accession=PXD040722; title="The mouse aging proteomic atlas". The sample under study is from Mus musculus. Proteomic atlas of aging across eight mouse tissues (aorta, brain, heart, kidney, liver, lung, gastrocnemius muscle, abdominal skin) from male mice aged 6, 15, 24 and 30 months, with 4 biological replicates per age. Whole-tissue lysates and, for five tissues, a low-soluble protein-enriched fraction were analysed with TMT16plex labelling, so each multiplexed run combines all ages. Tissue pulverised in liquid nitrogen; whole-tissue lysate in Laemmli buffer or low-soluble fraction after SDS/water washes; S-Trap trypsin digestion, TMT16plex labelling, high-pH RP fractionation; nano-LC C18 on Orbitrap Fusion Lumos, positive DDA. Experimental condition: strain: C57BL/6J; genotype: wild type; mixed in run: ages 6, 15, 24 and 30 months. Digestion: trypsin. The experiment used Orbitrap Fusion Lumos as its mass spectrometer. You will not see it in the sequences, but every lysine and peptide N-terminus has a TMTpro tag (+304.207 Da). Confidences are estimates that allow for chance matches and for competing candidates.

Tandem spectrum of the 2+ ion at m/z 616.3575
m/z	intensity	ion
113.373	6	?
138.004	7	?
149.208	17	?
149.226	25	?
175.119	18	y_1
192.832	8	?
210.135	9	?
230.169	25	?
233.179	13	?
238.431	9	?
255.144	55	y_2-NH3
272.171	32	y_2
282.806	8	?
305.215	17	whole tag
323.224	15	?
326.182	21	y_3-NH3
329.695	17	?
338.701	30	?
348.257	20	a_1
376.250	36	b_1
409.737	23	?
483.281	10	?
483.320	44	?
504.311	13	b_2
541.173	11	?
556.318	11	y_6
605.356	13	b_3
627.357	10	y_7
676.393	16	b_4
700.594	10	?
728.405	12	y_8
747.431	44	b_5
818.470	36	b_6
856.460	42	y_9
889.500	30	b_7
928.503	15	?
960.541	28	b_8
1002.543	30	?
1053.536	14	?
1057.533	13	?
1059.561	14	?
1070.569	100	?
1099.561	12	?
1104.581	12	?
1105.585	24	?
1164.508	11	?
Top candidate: AQTAAAAAPR (almost certain, 99%)
Modified residues: only the fixed ones | Molecular formula: C46[13C]7H91N15[15N]2O16 | Precursor mass error: -0.1 ppm | Explained intensity: 46% | Bonds covered: 9 of 9 | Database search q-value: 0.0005 | Specificity: one end was not made by the enzyme | Order not shown by the fragments: none